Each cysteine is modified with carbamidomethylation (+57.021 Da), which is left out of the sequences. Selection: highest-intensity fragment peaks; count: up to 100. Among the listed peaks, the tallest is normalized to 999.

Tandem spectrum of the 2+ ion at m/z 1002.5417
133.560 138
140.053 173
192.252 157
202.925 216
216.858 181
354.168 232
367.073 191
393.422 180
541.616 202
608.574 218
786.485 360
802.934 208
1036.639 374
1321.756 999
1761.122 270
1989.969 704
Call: (pyro)-QELESLGLDHLLGTNLLR
Posterior probability: 60%
Fragment annotation: y12 at 1321.756, y9 at 1036.639, y7 at 786.485, b3 at 354.168

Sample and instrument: The study covers Spodoptera frugiperda and Trichoplusia ni. Recorded for this sample: strain: High Five; material: cells; extract: tryptic peptides, high pH reversed-phase prefractionated; method: MaxQuant Andromeda peak list, HCD FTMS. The digest was prepared with trypsin. Multiply charged fragments may be listed at their singly charged m/z, since the data were charge-deconvoluted.